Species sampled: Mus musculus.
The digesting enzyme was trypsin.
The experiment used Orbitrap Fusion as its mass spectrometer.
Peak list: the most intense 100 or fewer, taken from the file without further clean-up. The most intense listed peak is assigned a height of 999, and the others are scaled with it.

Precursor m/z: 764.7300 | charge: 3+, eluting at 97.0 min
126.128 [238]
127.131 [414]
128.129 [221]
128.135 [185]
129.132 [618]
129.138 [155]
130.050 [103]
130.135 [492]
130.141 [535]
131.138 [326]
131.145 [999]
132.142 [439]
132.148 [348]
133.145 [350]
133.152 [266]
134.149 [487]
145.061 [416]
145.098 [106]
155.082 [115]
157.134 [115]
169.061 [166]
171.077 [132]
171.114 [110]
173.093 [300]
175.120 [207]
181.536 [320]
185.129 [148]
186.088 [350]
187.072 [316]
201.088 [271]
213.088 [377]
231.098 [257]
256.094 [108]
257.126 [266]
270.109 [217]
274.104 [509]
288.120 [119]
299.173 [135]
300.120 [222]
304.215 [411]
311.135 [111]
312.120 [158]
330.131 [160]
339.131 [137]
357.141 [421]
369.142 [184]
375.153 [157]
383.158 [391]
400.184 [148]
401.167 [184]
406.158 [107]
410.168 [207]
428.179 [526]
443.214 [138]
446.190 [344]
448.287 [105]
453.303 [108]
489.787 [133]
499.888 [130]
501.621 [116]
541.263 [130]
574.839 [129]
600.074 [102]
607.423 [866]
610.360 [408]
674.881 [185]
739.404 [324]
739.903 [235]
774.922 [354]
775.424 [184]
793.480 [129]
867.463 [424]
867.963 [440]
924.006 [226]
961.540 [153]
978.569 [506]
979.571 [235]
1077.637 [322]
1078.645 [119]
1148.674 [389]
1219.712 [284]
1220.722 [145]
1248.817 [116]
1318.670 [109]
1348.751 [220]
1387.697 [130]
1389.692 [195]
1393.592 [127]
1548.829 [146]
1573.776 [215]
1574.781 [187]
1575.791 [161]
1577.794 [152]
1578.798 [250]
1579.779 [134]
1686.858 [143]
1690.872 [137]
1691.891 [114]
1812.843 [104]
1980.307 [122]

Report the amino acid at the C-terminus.
It is arginine (R).

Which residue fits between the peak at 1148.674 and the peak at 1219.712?
The residue mass of alanine (A) is 71.037, which matches the gap of 71.038.

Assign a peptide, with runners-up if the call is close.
{"SGETALGQAEEAAVGQADK(+304.21)R": "99%"}

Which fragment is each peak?
175.12: y(1)+, 607.42: y(2)+, 304.22: y(2)++, 793.48: y(4)+, 978.57: y(6)+, 489.79: y(6)++, 1077.64: y(7)+, 1148.67: y(8)+, 574.84: y(8)++, 1219.71: y(9)+, 610.36: y(9)++, 1348.75: y(10)+, 674.88: y(10)++, 739.40: y(11)++, 1548.83: y(12)+, 774.92: y(12)++, 867.46: y(14)++, 924.01: y(15)++, 145.06: b(2)+, 274.10: b(3)+, 375.15: b(4)+, 446.19: b(5)+, 961.54: y(6)-NH3+, 256.09: b(3)-H2O+, 357.14: b(4)-H2O+, 428.18: b(5)-H2O+, 541.26: b(6)-H2O+, 145.10: int(TA-CO), 155.08: int(TA-H2O), 157.13: int(AL-CO), 169.06: int(GE-H2O), 171.11: int(LG), 173.09: int(TA), 185.13: int(AL), 186.09: int(GQ), 187.07: int(GE), 201.09: int(AE), 213.09: int(ET-H2O), 231.10: int(ET), 257.13: int(GQA), 270.11: int(GET-H2O), 288.12: int(GET), 299.17: int(LGQ), 312.12: int(AEE-H2O), 330.13: int(AEE), 401.17: int(AEEA), 126.13: reporter, 127.13: reporter, 128.13: reporter, 128.14: reporter, 129.13: reporter, 129.14: reporter, 130.14: reporter, 130.14: reporter, 131.14: reporter, 131.15: reporter, 132.14: reporter, 132.15: reporter, 133.15: reporter, 133.15: reporter, 134.15: reporter, 739.90: y(11)++ 13C, 775.42: y(12)++ 13C, 867.96: y(14)++ 13C, 979.57: y(6)+ 13C, 1078.65: y(7)+ 13C, 1220.72: y(9)+ 13C

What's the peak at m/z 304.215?
Ion y(2)++ is the peak at m/z 304.215: the last 2 residues (KR), charge 2+.

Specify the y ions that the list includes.
y1, y2, y4, y6, y7, y8, y9, y10, y11, y12, y14 and y15.